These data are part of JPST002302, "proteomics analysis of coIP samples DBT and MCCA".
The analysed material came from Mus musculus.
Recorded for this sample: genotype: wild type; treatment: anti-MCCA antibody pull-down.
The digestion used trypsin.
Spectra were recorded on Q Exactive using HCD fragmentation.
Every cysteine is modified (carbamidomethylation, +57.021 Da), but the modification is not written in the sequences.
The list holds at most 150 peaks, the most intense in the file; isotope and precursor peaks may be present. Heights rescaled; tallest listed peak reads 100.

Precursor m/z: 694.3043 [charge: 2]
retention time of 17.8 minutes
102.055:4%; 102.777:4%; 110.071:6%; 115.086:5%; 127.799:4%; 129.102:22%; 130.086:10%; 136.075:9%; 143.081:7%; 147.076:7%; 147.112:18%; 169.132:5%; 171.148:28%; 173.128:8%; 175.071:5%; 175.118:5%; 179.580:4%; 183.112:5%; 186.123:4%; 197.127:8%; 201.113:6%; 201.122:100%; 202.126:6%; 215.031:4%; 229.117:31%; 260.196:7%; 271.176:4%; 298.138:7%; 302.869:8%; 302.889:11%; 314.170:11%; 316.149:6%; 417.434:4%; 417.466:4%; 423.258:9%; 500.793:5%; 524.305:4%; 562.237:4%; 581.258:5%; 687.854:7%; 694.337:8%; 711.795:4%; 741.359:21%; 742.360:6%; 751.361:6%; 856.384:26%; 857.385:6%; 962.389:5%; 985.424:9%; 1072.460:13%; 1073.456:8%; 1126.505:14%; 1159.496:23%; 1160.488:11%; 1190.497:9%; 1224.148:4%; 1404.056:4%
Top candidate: DLSSEDGCTYLK
Posterior probability: 99%
PTMs: only the fixed ones
Mass error: -2.4 ppm
Matched intensity: 61%
Cleavages seen: 9 of 11
From protein: Methylcrotonoyl-CoA carboxylase subunit alpha, mitochondrial (Mccc1, Q99MR8)
Residues: 584-595
Precursor neutral mass: 1386.594 Da
Cleavage: one end was not made by the enzyme
Stretches of unproven order: D1-L2, G7-C8
Ions assigned: Imm-E (102.06); y(1)-H2O (129.10); y(1)-NH3 (130.09); Imm-Y (136.08); int. SS-CO (147.08); y(1) (147.11); int. SS (175.07); a(2) (201.12); a(2) isotope (202.13); b(2) (229.12); y(2) (260.20); b(3)-H2O (298.14); b(3) (316.15); y(3) (423.26); y(4) (524.31); y(6) (741.36); y(6) isotope (742.36); y(7) (856.38); y(7) isotope (857.39); y(8) (985.42); y(9) (1072.46); y(9) isotope (1073.46); y(10) (1159.50)